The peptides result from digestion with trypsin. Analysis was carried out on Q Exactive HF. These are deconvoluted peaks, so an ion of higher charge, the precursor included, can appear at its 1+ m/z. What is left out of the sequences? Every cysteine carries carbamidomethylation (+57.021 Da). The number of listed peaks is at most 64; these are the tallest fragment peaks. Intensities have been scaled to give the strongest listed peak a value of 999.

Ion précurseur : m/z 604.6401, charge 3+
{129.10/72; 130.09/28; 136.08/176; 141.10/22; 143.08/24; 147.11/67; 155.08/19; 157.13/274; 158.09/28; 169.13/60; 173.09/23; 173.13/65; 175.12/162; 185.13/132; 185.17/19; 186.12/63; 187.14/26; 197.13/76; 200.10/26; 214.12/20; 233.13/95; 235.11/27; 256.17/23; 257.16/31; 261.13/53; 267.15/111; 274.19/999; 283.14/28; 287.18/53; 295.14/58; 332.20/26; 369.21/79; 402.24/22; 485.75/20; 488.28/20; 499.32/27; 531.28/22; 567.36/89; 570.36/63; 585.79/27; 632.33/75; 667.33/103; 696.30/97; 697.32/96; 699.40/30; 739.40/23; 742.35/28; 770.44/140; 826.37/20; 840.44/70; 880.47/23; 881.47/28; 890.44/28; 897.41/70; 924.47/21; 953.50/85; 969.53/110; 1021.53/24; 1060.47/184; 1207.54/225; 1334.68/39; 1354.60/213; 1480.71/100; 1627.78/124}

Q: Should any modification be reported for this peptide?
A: No, none to report.

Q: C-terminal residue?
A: R (arginine).

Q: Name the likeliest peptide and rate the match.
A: ALFFYAEPNRDVDVR, probability 99%

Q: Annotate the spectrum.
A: y(2) at 274.19, a(2) at 157.13, immonium Y at 136.08, y(1) at 175.12, b(2) at 185.13, y(13) at 1627.78, internal-FF-CO at 267.15, y(11) 2+ at 667.33, y(12) at 1480.71, internal-PNRDVD at 697.32, internal-FF at 295.14, y(2)-NH3 at 257.16, y(1)-NH3 at 158.09, y(10) 2+ at 585.79, internal-YA at 235.11, b(3) at 332.20, y(4) at 488.28, y(8) 2+ at 485.75

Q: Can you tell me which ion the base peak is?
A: Peak m/z 274.19 -> y(2): the last 2 residues (VR), charge 1+.

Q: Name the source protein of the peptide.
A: NADH-ubiquinone oxidoreductase 17.8 kDa subunit (BJF96_g7751, A0A2J8DQH0), residues 107 to 121.

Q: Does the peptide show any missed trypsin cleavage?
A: Yes, 1: after R10.

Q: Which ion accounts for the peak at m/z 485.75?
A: The ion y(8) 2+ accounts for m/z 485.75: the last 8 residues (PNRDVDVR), charge 2+.